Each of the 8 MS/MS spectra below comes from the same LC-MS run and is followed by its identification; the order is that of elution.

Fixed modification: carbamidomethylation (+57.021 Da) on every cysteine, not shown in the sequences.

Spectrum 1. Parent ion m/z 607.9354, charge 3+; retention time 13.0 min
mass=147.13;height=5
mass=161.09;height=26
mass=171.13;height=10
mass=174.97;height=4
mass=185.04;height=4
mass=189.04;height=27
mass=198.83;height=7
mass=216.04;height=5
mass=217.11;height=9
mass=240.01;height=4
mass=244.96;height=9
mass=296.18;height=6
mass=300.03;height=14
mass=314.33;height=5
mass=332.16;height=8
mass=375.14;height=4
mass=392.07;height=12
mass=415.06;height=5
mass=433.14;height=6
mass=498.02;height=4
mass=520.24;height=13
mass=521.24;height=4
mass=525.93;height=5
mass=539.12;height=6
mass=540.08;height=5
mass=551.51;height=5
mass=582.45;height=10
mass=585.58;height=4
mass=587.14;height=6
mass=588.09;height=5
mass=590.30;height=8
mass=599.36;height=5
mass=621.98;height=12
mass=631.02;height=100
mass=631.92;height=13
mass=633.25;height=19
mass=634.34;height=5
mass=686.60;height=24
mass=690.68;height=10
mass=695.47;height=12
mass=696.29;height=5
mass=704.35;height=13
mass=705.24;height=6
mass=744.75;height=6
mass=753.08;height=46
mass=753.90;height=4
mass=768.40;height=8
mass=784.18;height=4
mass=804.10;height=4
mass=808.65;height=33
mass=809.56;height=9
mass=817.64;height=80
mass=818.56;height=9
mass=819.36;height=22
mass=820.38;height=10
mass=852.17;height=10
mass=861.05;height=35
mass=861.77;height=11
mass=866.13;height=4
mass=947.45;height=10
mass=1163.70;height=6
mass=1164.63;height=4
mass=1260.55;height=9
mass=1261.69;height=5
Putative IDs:
#1 TSEDEPSEKDALQCGR [0.99]
Explained peaks:
161.09: a2
171.13: b2-H2O
174.97: y1
189.04: b2
217.11: b4++
300.03: b3-H2O
375.14: y3-NH3
392.07: y3
433.14: b4
520.24: y4
521.24: y4 isotope
582.45: y10++
621.98: y11-H2O++
631.02: y11++
633.25: y5
634.34: y5 isotope
695.47: y12++
704.35: y6
705.24: y6 isotope
753.08: y13++
817.64: y14++
819.36: y7
820.38: y7 isotope
861.05: y15++
947.45: y8
1260.55: y11
1261.69: y11 isotope

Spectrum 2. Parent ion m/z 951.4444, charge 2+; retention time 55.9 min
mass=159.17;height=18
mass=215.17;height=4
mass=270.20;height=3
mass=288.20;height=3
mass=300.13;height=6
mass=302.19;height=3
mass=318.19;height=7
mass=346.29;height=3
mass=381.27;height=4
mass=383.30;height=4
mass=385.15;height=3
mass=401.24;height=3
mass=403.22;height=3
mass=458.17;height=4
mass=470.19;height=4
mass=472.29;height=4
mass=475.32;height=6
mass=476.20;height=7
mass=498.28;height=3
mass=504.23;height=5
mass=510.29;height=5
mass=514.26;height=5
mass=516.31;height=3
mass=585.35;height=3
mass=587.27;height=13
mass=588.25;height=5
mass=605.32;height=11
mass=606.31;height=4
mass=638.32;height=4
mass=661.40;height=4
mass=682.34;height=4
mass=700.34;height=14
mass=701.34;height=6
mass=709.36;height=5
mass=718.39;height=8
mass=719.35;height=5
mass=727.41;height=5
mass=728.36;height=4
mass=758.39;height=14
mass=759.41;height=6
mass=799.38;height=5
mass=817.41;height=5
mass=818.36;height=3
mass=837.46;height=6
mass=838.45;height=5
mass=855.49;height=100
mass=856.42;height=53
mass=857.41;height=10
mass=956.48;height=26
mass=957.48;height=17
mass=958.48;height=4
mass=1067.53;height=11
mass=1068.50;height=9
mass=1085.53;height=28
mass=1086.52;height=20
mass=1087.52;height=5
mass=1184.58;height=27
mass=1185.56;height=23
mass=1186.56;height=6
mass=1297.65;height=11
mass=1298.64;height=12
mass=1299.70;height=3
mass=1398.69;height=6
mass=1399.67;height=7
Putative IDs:
#1 DSDWTLVETPPGEEQAK [0.99]
Explained peaks:
159.17: imm. W
300.13: b3-H2O
318.19: b3
346.29: y3
458.17: y4-NH3
475.32: y4
476.20: a4
504.23: b4
587.27: b5-H2O or y5-NH3
605.32: b5
606.31: b5 isotope
661.40: y6
700.34: b6-H2O
718.39: b6
719.35: b6 isotope
758.39: y7
759.41: y7 isotope
799.38: b7-H2O
817.41: b7
818.36: b7 isotope
837.46: y8-H2O
855.49: y8
856.42: y8 isotope
956.48: y9
957.48: y9 isotope
1067.53: y10-H2O
1085.53: y10
1086.52: y10 isotope
1184.58: y11
1185.56: y11 isotope
1297.65: y12
1298.64: b12
1299.70: b12 isotope
1398.69: y13
1399.67: a13

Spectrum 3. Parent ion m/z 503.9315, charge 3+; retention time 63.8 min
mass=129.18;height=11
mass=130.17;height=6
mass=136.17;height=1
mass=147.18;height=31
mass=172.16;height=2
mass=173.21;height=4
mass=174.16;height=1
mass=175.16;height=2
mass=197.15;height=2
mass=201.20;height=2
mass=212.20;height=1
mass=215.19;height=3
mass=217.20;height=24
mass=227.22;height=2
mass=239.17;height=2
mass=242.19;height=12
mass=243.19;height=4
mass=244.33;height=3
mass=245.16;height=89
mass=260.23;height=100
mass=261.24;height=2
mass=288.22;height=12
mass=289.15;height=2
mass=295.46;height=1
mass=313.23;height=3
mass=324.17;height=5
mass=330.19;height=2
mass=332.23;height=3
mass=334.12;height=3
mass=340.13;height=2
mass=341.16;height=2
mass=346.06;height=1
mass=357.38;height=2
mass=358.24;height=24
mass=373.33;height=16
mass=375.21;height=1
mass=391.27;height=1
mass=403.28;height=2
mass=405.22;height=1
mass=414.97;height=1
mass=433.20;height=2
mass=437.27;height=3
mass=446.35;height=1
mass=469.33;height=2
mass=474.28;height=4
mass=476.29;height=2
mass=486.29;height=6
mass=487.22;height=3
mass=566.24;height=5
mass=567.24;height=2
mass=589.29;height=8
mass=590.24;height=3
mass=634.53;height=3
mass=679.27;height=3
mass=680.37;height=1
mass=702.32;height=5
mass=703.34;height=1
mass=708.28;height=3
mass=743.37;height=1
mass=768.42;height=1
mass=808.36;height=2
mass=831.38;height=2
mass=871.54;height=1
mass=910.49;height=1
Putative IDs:
#1 IEPPEIELDADLR [0.90]
Explained peaks:
175.16: y1
215.19: a2
288.22: y2
403.28: y3
437.27: b4
474.28: y4
566.24: b5
567.24: b5 isotope
589.29: y5
590.24: y5 isotope
634.53: y11++
679.27: b6
680.37: b6 isotope
702.32: y6
703.34: y6 isotope
808.36: b7
831.38: y7

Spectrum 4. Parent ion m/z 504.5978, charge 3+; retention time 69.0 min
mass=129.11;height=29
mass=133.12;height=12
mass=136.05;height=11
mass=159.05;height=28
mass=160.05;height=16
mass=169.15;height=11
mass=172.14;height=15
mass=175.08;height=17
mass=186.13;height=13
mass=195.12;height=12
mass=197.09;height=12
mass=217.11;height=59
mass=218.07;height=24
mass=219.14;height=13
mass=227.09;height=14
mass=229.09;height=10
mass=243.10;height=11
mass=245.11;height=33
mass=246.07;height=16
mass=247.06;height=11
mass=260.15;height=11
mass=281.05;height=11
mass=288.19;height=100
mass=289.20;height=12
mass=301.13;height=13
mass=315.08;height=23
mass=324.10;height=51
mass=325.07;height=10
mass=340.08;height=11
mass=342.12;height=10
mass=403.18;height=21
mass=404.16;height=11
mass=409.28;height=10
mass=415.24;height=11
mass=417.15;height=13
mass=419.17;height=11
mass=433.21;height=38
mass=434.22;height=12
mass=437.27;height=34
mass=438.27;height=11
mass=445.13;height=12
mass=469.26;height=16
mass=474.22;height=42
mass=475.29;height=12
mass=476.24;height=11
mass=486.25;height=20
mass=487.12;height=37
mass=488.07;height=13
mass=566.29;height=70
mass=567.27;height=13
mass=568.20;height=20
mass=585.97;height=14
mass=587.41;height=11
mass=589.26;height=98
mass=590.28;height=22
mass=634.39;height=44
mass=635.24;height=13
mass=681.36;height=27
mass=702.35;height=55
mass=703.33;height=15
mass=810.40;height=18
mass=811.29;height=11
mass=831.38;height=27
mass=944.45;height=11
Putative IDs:
#1 MLPPEIELDADLR [0.99]
Explained peaks:
175.08: y1
217.11: a2
227.09: b2-H2O
245.11: b2
288.19: y2
324.10: b3-H2O
342.12: b3
403.18: y3
474.22: y4
475.29: y4 isotope
568.20: b5
585.97: y10++
589.26: y5
590.28: y5 isotope
634.39: y11++
681.36: b6
702.35: y6
703.33: y6 isotope
810.40: b7
811.29: b7 isotope
831.38: y7
944.45: y8

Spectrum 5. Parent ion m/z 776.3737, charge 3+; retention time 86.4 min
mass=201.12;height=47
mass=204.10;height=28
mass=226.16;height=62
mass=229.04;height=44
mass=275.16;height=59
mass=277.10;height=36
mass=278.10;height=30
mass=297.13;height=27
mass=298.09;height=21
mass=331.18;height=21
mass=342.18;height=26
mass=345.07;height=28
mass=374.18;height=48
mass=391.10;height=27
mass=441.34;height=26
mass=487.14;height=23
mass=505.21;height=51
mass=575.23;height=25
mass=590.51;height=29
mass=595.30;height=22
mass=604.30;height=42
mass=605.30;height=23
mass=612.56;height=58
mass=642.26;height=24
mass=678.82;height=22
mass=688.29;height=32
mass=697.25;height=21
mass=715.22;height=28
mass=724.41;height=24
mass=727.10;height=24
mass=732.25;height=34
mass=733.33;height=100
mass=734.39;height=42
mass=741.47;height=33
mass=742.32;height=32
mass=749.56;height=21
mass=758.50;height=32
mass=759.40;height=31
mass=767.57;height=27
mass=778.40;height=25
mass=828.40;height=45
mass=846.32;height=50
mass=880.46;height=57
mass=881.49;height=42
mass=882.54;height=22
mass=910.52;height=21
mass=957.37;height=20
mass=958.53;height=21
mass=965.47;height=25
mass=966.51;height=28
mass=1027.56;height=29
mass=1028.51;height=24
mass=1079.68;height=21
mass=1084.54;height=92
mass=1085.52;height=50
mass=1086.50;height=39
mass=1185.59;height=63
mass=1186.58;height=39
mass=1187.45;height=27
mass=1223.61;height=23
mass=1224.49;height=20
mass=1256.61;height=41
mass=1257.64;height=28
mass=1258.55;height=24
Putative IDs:
#1 LDICGEGTPQATGFFEVMVAGK [0.99]
Explained peaks:
201.12: a2
204.10: y2
229.04: b2
275.16: y3
342.18: b3
374.18: y4
505.21: y5
604.30: y6
688.29: b6
724.41: b14++
733.33: y7
734.39: y7 isotope
741.47: y14++
846.32: b8
880.46: y8
1027.56: y9
1084.54: y10
1085.52: y10 isotope
1185.59: y11
1186.58: y11 isotope
1256.61: y12
1257.64: y12 isotope

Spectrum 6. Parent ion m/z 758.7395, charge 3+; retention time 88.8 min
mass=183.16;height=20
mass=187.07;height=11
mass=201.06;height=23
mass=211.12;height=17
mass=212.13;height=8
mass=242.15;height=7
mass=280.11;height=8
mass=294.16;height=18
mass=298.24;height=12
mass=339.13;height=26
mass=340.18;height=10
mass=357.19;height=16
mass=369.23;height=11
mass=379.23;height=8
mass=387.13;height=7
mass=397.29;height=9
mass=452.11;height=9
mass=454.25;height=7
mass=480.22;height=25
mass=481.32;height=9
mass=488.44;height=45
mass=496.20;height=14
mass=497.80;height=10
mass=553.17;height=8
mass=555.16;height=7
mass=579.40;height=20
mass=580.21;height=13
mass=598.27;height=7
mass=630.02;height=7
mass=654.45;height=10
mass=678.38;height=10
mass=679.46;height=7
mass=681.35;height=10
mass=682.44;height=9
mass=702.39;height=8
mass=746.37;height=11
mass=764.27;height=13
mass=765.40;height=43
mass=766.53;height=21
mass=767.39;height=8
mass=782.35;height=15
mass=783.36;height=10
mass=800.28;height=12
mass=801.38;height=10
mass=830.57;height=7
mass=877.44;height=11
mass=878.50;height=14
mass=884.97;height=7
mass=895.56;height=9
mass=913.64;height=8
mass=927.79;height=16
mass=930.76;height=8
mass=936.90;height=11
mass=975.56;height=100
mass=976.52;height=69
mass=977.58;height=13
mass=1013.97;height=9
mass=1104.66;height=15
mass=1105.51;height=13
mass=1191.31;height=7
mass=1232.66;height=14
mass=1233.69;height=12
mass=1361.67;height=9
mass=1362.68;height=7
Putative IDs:
#1 EVQLQTTIEGAEPISVVWFK [0.99]
Explained peaks:
201.06: a2
211.12: b2-H2O
294.16: y2
339.13: b3-H2O
357.19: b3
480.22: y3
481.32: y3 isotope
488.44: y8++
579.40: y4
598.27: b5
678.38: y5
681.35: y12++ or b6-H2O
746.37: b14-H2O++
765.40: y6
766.53: y6 isotope
782.35: b7-H2O
800.28: b7
878.50: y7
895.56: b8-H2O
975.56: y8
976.52: y8 isotope
1104.66: y9
1232.66: y11
1233.69: y11 isotope
1361.67: y12
1362.68: y12 isotope

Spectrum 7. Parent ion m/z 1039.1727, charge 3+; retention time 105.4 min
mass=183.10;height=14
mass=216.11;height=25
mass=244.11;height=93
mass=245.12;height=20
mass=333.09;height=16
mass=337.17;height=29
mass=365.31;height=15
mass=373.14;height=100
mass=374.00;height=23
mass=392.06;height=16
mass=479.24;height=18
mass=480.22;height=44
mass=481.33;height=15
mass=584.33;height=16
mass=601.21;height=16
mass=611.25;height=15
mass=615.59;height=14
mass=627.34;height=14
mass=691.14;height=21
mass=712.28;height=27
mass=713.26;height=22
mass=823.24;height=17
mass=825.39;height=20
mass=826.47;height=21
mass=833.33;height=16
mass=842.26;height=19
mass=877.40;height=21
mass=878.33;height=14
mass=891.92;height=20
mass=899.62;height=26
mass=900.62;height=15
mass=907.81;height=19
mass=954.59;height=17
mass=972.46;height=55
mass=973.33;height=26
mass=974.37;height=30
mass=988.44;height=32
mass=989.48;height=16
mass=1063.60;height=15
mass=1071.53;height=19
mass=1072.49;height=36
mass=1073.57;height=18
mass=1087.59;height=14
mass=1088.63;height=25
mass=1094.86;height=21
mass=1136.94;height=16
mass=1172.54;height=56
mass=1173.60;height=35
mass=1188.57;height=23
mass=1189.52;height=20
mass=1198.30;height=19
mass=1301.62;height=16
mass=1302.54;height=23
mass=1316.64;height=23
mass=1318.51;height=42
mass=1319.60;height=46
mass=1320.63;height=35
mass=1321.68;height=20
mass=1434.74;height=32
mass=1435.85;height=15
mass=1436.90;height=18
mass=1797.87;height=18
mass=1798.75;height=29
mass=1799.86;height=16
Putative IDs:
#1 NEEIDEM[Oxidation]IKEAPGPINFTVFLTMFGEK [0.99]
Explained peaks:
216.11: a2
244.11: b2
333.09: y3
373.14: b3
374.00: b3 isotope
480.22: y4
481.33: y4 isotope
601.21: b5
611.25: y5
712.28: y6
825.39: y7
877.40: b7 or y23+++
899.62: y16++
972.46: y8
1063.60: y19++ or b19-H2O++
1071.53: y9
1072.49: b19++
1172.54: y10
1173.60: y10 isotope
1301.62: y11-H2O
1302.54: y11-NH3
1318.51: b11
1319.60: y11
1320.63: y11 isotope
1436.90: y25++
1797.87: y16

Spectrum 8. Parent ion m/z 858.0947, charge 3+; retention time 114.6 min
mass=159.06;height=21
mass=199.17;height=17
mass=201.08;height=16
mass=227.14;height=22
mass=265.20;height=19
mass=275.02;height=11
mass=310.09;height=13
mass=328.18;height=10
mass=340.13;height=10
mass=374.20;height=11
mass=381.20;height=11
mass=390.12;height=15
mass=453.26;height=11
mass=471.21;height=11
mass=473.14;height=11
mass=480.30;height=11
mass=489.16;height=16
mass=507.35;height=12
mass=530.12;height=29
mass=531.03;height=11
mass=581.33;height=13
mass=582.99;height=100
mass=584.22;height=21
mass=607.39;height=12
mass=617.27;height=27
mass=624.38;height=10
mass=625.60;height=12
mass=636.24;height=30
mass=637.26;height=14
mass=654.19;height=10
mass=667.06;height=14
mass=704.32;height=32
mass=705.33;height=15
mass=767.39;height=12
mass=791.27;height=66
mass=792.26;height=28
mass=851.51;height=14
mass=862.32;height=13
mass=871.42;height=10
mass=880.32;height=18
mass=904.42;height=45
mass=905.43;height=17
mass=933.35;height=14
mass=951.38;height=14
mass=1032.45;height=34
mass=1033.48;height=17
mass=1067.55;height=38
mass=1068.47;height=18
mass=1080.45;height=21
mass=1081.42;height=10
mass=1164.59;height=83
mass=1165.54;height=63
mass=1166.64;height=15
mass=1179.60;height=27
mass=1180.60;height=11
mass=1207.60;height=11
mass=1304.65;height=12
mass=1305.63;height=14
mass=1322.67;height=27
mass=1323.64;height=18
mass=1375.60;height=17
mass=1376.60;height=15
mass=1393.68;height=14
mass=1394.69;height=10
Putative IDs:
#1 EYDVM[Oxidation]LLAEVAGTPPFEITWFK [0.99]
Explained peaks:
159.06: imm. W
265.20: a2
275.02: b2-H2O
390.12: b3-H2O
480.30: y3
489.16: b4-H2O
581.33: y4
582.99: y9++
636.24: b5-H2O
637.26: b5-H2O isotope
654.19: b5
767.39: b6
862.32: b7-H2O
880.32: b7
933.35: b8-H2O
951.38: b8
1067.55: y8
1068.47: y8 isotope
1080.45: b9
1081.42: b9 isotope
1164.59: y9
1165.54: y9 isotope
1179.60: b10
1180.60: b10 isotope
1304.65: y11-H2O
1305.63: y11-NH3
1322.67: y11
1323.64: y11 isotope
1393.68: y12
1394.69: y12 isotope

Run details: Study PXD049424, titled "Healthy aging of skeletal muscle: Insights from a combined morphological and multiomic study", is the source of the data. Sampled organism(s): Homo sapiens. Conditions of this sample: material: skeletal muscle biopsy; clinical group: healthy (no neuromuscular disorder); extract: whole tissue protein lysate, tryptic digest. Digestion enzyme: trypsin. Fragment spectra were generated by HCD and measured on Orbitrap Fusion Lumos. Fragment tolerance: 0.5 m/z.